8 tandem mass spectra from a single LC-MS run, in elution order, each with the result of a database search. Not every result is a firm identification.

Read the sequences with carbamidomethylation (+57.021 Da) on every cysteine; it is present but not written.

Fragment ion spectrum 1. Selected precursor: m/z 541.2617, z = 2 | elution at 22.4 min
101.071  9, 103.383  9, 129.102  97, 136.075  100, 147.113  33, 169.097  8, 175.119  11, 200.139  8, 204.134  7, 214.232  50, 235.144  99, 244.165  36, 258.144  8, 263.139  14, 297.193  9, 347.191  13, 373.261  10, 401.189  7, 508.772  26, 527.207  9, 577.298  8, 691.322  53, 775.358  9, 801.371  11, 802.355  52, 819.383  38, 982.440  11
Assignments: y1 147.113, y3 347.191, y6 691.322, y7 819.383, y8 982.440, b2 263.139, y1-H2O 129.102, y2-H2O 258.144, y7-H2O 801.371, y7-NH3 802.355, y7-H2O^2 401.189, a2 235.144, immonium Q 101.071, immonium Y 136.075
Putative peptide: VYQSEQAEK
ID confidence: highly likely
Precursor error: +0.1 ppm; Observed mass: 1080.509 Da

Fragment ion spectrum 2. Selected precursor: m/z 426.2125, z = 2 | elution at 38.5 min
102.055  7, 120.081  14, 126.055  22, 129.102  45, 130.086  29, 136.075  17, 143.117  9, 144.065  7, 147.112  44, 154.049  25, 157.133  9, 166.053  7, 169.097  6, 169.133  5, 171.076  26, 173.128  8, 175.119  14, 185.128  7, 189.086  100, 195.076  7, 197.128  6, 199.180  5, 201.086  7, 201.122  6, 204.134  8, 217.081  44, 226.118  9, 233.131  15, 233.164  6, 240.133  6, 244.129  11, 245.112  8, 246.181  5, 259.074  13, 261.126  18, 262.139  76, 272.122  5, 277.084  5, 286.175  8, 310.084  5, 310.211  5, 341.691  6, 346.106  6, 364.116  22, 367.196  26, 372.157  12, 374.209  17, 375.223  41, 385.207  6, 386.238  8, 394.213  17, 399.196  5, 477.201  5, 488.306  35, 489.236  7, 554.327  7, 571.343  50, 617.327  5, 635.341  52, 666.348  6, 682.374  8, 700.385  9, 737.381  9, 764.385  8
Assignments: y1 147.112, y2 246.181, y3 375.223, y4 488.306, b2 277.084, b3 364.116, b4 477.201, y1-H2O 129.102, y1-NH3 130.086, b2-H2O 259.074, b3-H2O 346.106, p-CH4SO^2 394.213, immonium E 102.055
Putative peptide: M[+15.9949]ESLEVK
ID confidence: more likely than not
Observed mass: 850.410 Da

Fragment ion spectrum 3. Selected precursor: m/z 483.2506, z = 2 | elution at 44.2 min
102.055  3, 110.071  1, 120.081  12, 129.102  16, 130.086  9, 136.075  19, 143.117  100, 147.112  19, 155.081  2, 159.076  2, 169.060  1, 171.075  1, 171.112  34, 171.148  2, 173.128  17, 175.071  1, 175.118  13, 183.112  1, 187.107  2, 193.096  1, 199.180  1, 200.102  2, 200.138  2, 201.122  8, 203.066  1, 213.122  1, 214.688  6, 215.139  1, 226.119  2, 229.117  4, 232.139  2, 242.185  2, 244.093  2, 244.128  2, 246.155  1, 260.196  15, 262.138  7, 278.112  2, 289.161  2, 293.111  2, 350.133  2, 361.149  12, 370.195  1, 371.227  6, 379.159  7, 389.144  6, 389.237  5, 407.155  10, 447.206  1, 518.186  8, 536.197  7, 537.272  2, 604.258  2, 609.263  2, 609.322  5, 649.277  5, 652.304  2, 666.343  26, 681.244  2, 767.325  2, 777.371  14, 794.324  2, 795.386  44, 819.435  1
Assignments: y1 147.112, y2 260.196, y3 389.237, y5 609.322, y6 666.343, y7 795.386, b2 171.112, y1-H2O 129.102, y1-NH3 130.086, y2-H2O 242.185, y3-H2O 371.227, y7-H2O 777.371, a2 143.117, internal-VE-CO 201.122, internal-VE 229.117, internal-EGG 244.093, internal-GGY 278.112, internal-YE 293.111, internal-GYE 350.133, internal-EGGY 407.155, immonium E 102.055, immonium Y 136.075
Putative peptide: AVEGGYEIK
ID confidence: highly likely
Precursor error: +0.1 ppm; Observed mass: 964.487 Da

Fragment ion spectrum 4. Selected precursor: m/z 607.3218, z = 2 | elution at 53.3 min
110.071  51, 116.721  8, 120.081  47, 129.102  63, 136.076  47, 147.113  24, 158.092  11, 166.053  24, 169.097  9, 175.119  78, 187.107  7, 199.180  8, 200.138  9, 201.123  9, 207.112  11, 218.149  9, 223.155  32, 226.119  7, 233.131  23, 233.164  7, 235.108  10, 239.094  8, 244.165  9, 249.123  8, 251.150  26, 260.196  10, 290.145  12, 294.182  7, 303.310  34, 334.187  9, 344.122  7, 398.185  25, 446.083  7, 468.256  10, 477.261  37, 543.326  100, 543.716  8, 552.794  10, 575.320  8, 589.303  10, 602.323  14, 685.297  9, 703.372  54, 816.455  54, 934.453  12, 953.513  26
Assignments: y1 175.119, y5 602.323, y6 703.372, y7 816.455, y8 953.513, y8^2 477.261, b3 398.185, y1-NH3 158.092, y8-H2O^2 468.256, b3-CH4SO 334.187, a2 233.131, p-CH4SO^2 575.320, immonium H 110.071
Putative peptide: M[+15.9949]LHLTVEQAR
ID confidence: highly likely
Precursor error: +0.5 ppm; Observed mass: 1212.629 Da

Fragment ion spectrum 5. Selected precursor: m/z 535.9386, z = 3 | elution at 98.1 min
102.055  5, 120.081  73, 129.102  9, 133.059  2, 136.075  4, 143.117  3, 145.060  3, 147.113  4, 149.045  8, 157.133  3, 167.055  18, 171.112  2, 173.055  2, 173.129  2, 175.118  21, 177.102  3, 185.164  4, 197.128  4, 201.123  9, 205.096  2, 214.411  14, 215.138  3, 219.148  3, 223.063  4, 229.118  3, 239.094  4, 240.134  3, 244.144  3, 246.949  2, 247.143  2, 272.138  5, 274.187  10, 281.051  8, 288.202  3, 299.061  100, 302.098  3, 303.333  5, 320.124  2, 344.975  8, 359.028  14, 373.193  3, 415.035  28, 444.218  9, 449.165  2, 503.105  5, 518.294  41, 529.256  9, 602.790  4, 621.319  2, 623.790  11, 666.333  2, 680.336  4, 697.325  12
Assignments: none made
Putative peptide: no confident match
Observed mass: 1604.794 Da

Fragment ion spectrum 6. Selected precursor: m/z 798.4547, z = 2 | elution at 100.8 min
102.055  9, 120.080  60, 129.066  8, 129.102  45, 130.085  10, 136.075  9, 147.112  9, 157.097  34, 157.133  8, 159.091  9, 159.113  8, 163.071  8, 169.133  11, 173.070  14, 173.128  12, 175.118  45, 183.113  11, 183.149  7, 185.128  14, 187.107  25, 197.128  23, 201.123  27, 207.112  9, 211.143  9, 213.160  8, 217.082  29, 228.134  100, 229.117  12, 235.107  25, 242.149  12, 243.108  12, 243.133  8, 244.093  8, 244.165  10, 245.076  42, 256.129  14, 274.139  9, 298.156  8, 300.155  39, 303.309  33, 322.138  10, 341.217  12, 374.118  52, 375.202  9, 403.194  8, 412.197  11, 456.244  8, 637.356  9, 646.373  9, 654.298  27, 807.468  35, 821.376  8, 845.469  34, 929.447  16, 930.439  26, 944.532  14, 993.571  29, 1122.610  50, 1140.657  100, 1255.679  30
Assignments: y1 147.112, y6 646.373, y8 845.469, y9 944.532, y11 1140.657, y12 1255.679, b2 157.097, b3 228.134, b4 341.217, b5 456.244, y1-NH3 130.085, a2 129.102, internal-ALD 300.155, immonium E 102.055
Putative peptide: GVALDPVVAQSIGEIK
ID confidence: highly likely
Precursor error: +1.1 ppm; Observed mass: 1594.895 Da

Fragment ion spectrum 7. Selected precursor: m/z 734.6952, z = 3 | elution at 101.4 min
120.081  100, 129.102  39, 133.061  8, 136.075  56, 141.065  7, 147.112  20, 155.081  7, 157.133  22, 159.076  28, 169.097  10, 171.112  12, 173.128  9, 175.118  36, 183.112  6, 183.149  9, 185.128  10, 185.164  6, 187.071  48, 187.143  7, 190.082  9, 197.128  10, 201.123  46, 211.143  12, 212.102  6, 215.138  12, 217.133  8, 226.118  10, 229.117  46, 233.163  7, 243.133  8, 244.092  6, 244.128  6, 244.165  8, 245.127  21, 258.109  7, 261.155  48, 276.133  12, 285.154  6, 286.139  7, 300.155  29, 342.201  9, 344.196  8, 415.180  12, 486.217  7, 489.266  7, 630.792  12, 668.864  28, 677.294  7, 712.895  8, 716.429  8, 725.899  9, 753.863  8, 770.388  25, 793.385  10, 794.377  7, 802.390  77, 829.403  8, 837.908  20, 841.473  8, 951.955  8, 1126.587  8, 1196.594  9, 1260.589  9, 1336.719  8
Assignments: y1 147.112, y2 261.155, y4 489.266, y11 1260.589, y11^2 630.792, y13^2 753.863, y14^2 802.390, y15^2 837.908, y17^2 951.955, b2 187.071, b3 300.155, b4 415.180, y1-H2O 129.102, y2-NH3 244.128, y11-CH4SO 1196.594, y14-CH4SO^2 770.388, y14-H2O^2 793.385, y15-NH3^2 829.403, a2 159.076, internal-LA-CO 157.133, internal-AP 169.097, internal-GL 171.112, internal-VT-CO 173.128, internal-VT-H2O 183.112, internal-LA 185.128, internal-VT 201.123, internal-EI-CO 215.138, internal-PF-CO 217.133, internal-ID 229.117, internal-EI 243.133, internal-PF 245.127, internal-GLD 286.139, internal-IDL 342.201, internal-PFV 344.196, immonium F 120.081
Putative peptide: GEIDLAPFVTHTM[+15.9949]GLDDINK
ID confidence: almost certain
Precursor error: -1.7 ppm; Observed mass: 2201.064 Da

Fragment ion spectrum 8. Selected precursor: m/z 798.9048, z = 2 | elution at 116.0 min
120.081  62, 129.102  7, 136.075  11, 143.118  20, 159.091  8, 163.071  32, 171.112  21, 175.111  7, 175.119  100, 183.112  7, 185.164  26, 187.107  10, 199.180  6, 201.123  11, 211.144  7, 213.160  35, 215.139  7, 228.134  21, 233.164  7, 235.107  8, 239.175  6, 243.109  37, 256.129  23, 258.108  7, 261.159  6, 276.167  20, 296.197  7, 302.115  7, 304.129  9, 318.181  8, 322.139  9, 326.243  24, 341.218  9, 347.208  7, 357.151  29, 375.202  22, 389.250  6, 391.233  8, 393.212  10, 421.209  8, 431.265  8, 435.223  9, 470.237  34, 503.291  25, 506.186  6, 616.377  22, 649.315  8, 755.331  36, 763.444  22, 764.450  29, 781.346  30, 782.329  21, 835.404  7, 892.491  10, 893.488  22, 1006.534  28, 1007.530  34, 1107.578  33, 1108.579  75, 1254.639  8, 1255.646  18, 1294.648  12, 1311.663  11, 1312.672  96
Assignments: none made
Putative peptide: none found
Observed mass: 1595.795 Da

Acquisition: Digest: trypsin. These spectra were measured on Q Exactive HF.